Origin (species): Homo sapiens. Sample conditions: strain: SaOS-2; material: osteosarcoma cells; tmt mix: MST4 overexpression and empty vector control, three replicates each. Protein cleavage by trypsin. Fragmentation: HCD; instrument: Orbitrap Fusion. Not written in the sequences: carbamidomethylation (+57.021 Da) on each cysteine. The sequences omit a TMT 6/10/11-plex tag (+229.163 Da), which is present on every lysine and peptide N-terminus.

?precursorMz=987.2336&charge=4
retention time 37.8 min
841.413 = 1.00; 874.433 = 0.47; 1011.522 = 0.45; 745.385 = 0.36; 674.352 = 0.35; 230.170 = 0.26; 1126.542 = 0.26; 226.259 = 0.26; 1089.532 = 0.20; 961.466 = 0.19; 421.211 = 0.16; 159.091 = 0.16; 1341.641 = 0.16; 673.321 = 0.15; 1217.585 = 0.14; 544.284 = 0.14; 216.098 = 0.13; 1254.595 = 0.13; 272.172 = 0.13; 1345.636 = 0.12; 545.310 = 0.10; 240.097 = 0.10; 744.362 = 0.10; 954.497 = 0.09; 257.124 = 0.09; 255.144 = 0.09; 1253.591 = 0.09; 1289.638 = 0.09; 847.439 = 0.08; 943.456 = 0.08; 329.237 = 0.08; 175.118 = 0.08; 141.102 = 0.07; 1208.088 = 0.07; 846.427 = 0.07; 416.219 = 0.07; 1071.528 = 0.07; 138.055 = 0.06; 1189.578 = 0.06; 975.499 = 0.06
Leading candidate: VSEEAESQQQWDTSKGEQVSQN(deam)GLPAEQGSPR
Match probability: 0.99
Alternatives: none
Chemical formula: C159[13C]8H263N45[15N]2O63 | Calculated monoisotopic mass: 3944.9030 Da | Precursor error: +0.6 ppm | Intensity explained: 88% | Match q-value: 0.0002 | Observed mass: 3944.905 Da | Residues the ladder does not order: S2-E3, D12-E17, G29-S30
Labelled peaks: 159.091 immonium W | 175.118 y_1 | 216.098 internal-SQ | 230.170 tag ion | 255.144 y_2-NH3 | 257.124 internal-QQ | 272.172 y_2 | 329.237 b_1 | 416.219 y_4 | 421.211 y_8²⁺ | 544.284 y_5 | 545.310 b_3 | 673.321 y_6 | 674.352 b_4 | 744.362 y_7 | 745.385 b_5 | 841.413 y_8 | 874.433 b_6 | 943.456 b_7-H2O | 954.497 y_9 | 961.466 b_7 | 1011.522 y_10 | 1071.528 b_8-H2O | 1089.532 b_8 | 1126.542 y_11 | 1189.578 b_17²⁺ | 1208.088 y_21²⁺ | 1217.585 b_9 | 1253.591 b_18²⁺ | 1254.595 y_12 | 1341.641 y_13 | 1345.636 b_10